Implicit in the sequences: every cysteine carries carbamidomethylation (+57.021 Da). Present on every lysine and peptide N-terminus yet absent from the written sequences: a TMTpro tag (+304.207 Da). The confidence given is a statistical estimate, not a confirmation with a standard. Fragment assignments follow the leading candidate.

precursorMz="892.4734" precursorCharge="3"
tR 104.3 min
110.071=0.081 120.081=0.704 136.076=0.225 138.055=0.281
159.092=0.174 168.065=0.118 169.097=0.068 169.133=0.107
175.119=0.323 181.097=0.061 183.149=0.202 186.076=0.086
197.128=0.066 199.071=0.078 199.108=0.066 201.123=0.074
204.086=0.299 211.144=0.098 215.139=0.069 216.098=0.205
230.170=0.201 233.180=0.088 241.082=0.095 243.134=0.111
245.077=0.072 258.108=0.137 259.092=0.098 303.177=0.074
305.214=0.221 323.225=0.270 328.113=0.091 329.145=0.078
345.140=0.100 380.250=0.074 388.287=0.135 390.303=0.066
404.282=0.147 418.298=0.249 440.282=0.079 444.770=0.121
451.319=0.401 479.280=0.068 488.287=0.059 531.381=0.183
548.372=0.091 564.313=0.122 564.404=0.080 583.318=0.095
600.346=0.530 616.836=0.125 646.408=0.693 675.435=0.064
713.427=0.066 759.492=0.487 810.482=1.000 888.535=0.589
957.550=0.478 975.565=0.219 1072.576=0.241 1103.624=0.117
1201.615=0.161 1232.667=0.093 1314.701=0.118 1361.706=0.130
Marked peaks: 175.12 = y1 +R, 303.18 = y2 +Q, 600.35 = y5 +PTV, 713.43 = y6 +L, 810.48 = y7 +P, 957.55 = y8 +F, 479.28 = y8(2+), 1072.58 = y9 +D, 1201.62 = y10 +E, 1314.70 = y11 +L, 418.30 = b1 +L, 531.38 = b2 +L, 646.41 = b3 +D, 759.49 = b4 +I, 888.54 = b5 +E, 975.57 = b6 +S, 1103.62 = b7 +Q, 1232.67 = b8 +E, 1361.71 = b9 +E, 583.32 = y5-17, 390.30 = a1, 181.10 = int. PT-18, 183.15 = int. PL-28, 199.11 = int. PT, 201.12 = int. TV, 211.14 = int. PL, 215.14 = int. IE-28, 216.10 = int. SQ, 241.08 = int. EE-18, 243.13 = int. IE, 245.08 = int. ED, 258.11 = int. QE, 259.09 = int. EE, 345.14 = int. ESQ, 120.08 = imm F, 305.21 = cleaved tag
What it could be:
  LLDIESQEELEDFPLPTVQR	0.99
Monoisotopic mass: 2674.4026 Da
Precursor mass error: -1.6 ppm
Matched intensity: 69%
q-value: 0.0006
Organism: Homo sapiens

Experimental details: In terms of species, the sample is from Homo sapiens. The digestion used trypsin. Fragmentation: HCD; instrument: Orbitrap Exploris 480.